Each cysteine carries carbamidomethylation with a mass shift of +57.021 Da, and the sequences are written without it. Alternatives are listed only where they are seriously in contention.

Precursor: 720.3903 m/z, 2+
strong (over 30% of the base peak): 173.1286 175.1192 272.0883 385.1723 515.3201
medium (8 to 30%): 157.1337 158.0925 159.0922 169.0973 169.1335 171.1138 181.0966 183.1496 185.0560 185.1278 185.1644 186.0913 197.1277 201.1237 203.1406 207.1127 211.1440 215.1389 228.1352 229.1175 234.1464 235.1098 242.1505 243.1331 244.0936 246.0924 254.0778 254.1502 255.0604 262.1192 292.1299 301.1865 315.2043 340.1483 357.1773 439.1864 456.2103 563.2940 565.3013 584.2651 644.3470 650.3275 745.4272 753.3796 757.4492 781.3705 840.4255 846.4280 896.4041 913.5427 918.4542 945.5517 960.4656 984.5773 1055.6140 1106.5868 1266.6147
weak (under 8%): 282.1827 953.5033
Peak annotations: b2+ at 272.0883 | y5+ at 515.3201 | b3+ at 385.1723 | y10+ at 984.5773 | y9+ at 913.5427 | y11+ at 1055.6140 | b2-NH3+ at 255.0604 | b4+ at 456.2103 | y2+ at 234.1464 | y7+ at 757.4492 | a3+ at 357.1773 | a2+ at 244.0936 | AGV internal at 228.1352 | b2-H2O+ at 254.0778 | b6+ at 584.2651 | b4-NH3+ at 439.1864 | PAI internal at 282.1827
Peptide: [+42.0106]-DNLAAGVLEPAISK - highly likely
PTMs: acetylation on the N-terminus
Chemical formula: C63H106N16O22
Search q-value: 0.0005
From protein: T-complex protein 1 subunit alpha (101742382, A0A8R2AFN9)
Position in protein: 500-513
Species: Bombyx mori
Observed mass: 1438.766 Da
Stretches of unproven order: D1-N2, L8-E9, P10-I12, S13-K14

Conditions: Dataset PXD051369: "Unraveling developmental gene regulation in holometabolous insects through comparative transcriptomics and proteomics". Organism of origin: Bombyx mori. Enzymatic digestion was performed using trypsin. Fragmentation: HCD; instrument: Orbitrap Exploris 480.